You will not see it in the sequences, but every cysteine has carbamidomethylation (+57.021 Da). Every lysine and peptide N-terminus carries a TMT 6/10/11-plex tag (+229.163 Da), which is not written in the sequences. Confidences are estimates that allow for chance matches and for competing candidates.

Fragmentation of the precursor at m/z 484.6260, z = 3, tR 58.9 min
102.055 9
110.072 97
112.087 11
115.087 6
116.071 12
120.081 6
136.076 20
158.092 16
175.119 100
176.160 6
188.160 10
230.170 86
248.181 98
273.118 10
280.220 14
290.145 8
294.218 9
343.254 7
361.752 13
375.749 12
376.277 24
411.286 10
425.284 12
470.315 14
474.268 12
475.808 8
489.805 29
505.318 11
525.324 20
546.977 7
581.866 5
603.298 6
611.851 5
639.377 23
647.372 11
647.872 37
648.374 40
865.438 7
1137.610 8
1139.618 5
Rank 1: KYVEALDR (prob. 0.99)
Mods: only the fixed ones; Calculated mass: 1450.8550 Da; Explained intensity: 46%; Bond coverage: 7 of 7; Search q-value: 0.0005; Measured neutral mass: 1450.856 Da
What each peak is: 175.119 y1, 290.145 y2, 474.268 y4, 865.438 y7, 294.218 b1²⁺, 375.749 b2²⁺, 425.284 b3²⁺, 489.805 b4²⁺, 525.324 b5²⁺, 581.866 b6²⁺, 639.377 b7²⁺, 158.092 y1-NH3, 273.118 y2-NH3, 102.055 Imm-E, 112.087 Imm-R-NH3, 136.076 Imm-Y, 230.170 tag ion

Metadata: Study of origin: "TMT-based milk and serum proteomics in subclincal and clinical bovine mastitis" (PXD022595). The specimen is from Bos taurus. Experimental condition: material: serum. Proteins were proteolysed with trypsin. Instrument | Q Exactive.